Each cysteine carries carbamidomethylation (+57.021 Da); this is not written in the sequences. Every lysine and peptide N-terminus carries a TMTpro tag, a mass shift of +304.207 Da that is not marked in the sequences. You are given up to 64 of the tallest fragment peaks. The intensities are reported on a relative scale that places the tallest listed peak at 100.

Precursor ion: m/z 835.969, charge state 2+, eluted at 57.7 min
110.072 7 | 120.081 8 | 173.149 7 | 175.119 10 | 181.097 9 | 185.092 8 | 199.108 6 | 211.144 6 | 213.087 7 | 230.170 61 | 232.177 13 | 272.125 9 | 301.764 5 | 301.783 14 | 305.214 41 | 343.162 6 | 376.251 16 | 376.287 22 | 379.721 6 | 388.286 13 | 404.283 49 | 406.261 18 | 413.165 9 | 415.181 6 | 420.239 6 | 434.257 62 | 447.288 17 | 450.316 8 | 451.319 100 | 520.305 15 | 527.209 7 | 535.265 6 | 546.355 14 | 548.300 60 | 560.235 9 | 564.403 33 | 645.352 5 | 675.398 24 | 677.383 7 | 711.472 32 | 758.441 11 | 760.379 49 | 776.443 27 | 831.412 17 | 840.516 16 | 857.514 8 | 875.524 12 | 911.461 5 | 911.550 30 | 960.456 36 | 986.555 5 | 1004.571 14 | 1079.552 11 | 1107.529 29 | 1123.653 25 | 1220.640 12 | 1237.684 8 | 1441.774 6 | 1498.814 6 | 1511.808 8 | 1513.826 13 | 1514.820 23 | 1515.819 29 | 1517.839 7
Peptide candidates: {"ENPDAEFIK": "99%"}
Modified residues: only the fixed ones
Molecular formula: C63[13C]14H121N13[15N]4O23
Monoisotopic mass: 1669.9172 Da
Explained intensity: 52%
Neutral mass: 1669.923 Da
Peak annotations:
120.081: Imm-F
185.092: internal PD-CO
213.087: internal PD
305.214: tag ion
406.261: a1
413.165: internal PDAE
434.257: b1
451.319: y1
520.305: a2
548.300: b2
560.235: internal PDAEF
564.403: y2
645.352: b3
711.472: y3
760.379: b4
831.412: b5
840.516: y4
911.550: y5
960.456: b6
1107.529: b7
1220.640: y8-NH3
1237.684: y8

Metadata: Sample: Arabidopsis thaliana. Sample conditions: material: seedlings; medium: MS solid medium. Digestion of the proteins employed trypsin. The instrument was Q Exactive HF, and the fragmentation method was HCD.